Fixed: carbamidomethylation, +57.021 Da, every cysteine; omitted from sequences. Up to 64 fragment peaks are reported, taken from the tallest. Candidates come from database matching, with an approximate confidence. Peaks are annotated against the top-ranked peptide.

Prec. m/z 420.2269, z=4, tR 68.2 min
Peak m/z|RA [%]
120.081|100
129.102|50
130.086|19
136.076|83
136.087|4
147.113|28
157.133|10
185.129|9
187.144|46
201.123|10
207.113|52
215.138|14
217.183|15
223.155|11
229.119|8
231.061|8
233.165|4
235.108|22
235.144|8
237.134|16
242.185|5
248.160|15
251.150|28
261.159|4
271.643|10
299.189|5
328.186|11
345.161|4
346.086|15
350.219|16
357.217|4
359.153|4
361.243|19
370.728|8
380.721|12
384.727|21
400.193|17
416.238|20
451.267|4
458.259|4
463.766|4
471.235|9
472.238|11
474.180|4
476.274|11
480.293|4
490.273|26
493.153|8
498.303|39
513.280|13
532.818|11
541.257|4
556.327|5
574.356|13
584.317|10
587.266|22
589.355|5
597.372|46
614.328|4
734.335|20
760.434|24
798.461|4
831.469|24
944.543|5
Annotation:
| m/z | ion |
|---|---|
| 147.11 | y1 +K |
| 248.16 | y2 +T |
| 361.24 | y3 +L |
| 498.30 | y4 +H |
| 597.37 | y5 +V |
| 299.19 | y5++ |
| 760.43 | y6 +Y |
| 380.72 | y6++ |
| 831.47 | y7 +A |
| 416.24 | y7++ |
| 944.54 | y8 +I |
| 242.19 | b2 +LK |
| 357.22 | b3 +D |
| 472.24 | b4 +D |
| 587.27 | b5 +D |
| 734.34 | b6 +F |
| 541.26 | b9++ +IAY |
| 129.10 | y1-H2O |
| 130.09 | y1-NH3 |
| 480.29 | y4-H2O |
| 359.15 | b6-NH3++ |
| 157.13 | IA-CO internal |
| 185.13 | IA internal |
| 187.14 | LT-CO internal |
| 207.11 | AY-CO internal |
| 215.14 | LT internal |
| 223.16 | HL-CO internal |
| 231.06 | DD internal |
| 233.17 | FI-CO internal |
| 235.11 | AY internal |
| 237.13 | VH internal |
| 251.15 | HL internal |
| 261.16 | FI internal |
| 346.09 | DDD internal |
| 350.22 | VHL internal |
| 451.27 | VHLT internal |
| 471.24 | AYVH internal |
| 474.18 | KDDD internal |
| 493.15 | DDDF internal |
| 513.28 | YVHL internal |
| 120.08 | imm F |
| 136.08 | imm Y |
ID: LKDDDFIAYVHLTK 0.99
Chemical formula: C78H120N18O23; Theoretical neutral mass: 1676.8774 Da; Mass error: +0.7 ppm; From protein: DUF1003 domain-containing protein (IGS65_001795, A0AAX1K3G9); Position in protein: 46-59; Precursor neutral mass: 1676.878 Da

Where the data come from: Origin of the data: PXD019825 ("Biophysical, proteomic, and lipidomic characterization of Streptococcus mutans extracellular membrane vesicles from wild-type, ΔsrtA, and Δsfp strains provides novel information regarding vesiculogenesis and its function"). Species of origin: Streptococcus mutans serotype C. Sample conditions: material: cytoplasmic membrane; medium: Terleckyj defined medium; genotype: srtA deletion. Digest: trypsin. The experiment used Q Exactive HF as its mass spectrometer.